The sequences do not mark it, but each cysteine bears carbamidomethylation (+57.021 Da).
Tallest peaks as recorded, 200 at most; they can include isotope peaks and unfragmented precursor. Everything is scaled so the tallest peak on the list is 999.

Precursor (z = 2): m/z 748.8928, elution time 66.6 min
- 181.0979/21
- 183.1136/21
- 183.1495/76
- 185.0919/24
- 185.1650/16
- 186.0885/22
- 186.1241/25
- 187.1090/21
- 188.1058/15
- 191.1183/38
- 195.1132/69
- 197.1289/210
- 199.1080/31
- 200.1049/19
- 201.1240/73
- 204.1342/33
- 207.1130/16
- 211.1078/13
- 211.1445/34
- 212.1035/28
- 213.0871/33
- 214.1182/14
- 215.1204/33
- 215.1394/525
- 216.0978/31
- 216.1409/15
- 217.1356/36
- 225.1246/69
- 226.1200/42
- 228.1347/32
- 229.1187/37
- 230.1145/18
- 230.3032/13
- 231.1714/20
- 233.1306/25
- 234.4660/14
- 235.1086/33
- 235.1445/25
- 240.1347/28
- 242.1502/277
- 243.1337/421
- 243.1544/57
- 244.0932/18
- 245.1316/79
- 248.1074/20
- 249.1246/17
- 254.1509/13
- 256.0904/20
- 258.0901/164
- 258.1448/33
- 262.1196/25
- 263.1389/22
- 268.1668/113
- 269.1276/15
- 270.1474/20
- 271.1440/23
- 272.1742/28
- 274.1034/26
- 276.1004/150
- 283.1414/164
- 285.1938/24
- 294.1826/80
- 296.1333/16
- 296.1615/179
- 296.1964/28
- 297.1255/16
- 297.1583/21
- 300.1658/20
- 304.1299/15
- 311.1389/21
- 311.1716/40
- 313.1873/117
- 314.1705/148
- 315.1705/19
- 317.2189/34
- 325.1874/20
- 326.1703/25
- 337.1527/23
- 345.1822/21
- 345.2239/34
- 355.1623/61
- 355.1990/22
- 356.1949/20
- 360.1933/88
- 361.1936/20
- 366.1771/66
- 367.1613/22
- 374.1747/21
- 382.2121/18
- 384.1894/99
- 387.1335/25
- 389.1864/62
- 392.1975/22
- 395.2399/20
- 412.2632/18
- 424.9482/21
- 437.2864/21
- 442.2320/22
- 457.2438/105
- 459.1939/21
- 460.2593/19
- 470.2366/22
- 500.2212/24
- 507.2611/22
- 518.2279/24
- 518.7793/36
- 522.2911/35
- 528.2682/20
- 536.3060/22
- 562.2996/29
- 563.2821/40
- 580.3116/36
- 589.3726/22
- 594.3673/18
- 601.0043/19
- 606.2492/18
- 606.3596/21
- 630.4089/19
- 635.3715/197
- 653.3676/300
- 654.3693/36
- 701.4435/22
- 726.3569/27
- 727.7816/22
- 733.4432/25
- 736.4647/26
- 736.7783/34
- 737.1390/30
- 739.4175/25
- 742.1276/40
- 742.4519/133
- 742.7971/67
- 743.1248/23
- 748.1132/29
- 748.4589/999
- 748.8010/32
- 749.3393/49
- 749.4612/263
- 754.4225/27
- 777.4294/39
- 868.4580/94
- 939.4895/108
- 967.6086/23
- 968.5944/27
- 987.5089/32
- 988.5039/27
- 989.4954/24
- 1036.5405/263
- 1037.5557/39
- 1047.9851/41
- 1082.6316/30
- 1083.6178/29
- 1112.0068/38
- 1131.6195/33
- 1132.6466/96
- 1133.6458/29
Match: EIAFPANTPVYFK (99%)
PTMs: none | Molecular formula: C73H105N15O19 | Residues the ladder does not order: E1-I2, P9-V10, F12-K13
Marked peaks: 294.1826 y2; 457.2438 y3; 653.3676 y5; 754.4225 y6; 868.4580 y7; 939.4895 y8; 1036.5405 y9; 518.7793 y9^2+; 243.1337 b2; 314.1705 b3; 225.1246 b2-H2O; 296.1615 b3-H2O; 726.3569 b7-NH3; 215.1394 a2; 283.1414 int PAN; 360.1933 int PVY; 384.1894 int PANT; 507.2611 int PVYF; 580.3116 int PANTPV; 216.1409 a2 M+1; 315.1705 b3 M+1; 361.1936 int PVY M+1; 654.3693 y5 M+1

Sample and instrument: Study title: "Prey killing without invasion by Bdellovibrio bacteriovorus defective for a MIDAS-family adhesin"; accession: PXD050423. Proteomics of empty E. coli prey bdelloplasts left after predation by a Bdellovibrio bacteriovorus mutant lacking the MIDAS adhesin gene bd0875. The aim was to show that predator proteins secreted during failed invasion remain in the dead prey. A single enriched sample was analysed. Sample conditions: organism: Escherichia coli prey with Bdellovibrio bacteriovorus predator; strain: B. bacteriovorus HD100 Δbd0875 on E. coli S17-1; material: empty bdelloplasts enriched by Percoll gradient; genotype: predator deletion of bd0875 (MIDAS adhesin). Digestion enzyme: trypsin. How were the spectra acquired? On Q Exactive, using HCD.